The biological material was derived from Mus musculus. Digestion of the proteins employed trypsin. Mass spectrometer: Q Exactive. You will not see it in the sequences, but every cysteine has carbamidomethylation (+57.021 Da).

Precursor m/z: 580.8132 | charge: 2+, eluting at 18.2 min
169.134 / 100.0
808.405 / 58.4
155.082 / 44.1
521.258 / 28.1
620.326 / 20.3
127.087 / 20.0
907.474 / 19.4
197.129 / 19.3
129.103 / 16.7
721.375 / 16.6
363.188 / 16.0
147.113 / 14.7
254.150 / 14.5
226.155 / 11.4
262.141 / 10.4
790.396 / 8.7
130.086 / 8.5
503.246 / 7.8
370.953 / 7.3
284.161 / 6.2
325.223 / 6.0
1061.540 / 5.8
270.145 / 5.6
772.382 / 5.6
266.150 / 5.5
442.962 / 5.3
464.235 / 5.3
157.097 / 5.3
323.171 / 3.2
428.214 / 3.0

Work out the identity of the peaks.
y1 +K (147.11), y2 +D (262.14), y3 +T (363.19), y4 +T (464.24), y5 +G (521.26), y6 +V (620.33), y7 +T (721.38), y8 +S (808.41), y9 +V (907.47), y11 +GP (1061.54), b2 +VG (157.10), b3 +P (254.15), y1-NH3 (130.09), y5-H2O (503.25), y8-H2O (790.40), a2 (129.10), a3 (226.16), int(GP-CO) (127.09), int(GP) (155.08), int(PV-CO) (169.13), int(PV) (197.13), int(PVS-H2O) (266.15), int(PVS) (284.16)

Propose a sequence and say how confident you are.
#1 VGPVSTVGTTDK 0.99

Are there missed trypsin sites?
No site was missed.